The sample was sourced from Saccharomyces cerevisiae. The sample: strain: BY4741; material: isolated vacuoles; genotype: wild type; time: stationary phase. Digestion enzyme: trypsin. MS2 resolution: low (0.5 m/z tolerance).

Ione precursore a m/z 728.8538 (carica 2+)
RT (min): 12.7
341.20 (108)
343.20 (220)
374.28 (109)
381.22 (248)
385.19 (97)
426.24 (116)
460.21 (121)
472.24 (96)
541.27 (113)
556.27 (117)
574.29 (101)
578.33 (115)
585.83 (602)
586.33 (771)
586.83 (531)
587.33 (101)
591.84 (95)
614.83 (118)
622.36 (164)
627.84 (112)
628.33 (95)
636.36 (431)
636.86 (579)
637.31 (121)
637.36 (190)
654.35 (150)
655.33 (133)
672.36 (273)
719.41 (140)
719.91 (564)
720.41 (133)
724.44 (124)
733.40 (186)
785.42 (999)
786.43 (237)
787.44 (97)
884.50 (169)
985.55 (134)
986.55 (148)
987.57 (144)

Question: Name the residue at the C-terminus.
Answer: Lysine (K)

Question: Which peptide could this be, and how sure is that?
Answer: LDNETVYQIM[Oxidation]SK
Probability correct: 0.99

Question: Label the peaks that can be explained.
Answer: 343.20: b3; 381.22: y3; 472.24: b4; 556.27: b5-NH3; 614.83: y10++; 622.36: y5; 654.35: b6-H2O; 672.36: b6; 719.91: precursor-H2O++; 785.42: y6; 786.43: y6 13C; 884.50: y7; 985.55: y8

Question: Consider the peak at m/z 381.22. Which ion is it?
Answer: Ion: y3. m/z: 381.22. Corresponds to the last 3 residues (MSK), charge 1+.

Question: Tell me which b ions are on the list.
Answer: b3, b4 and b6.

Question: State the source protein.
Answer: Vacuolar membrane protein PEP3 (PEP3, P27801), residues 493 to 504.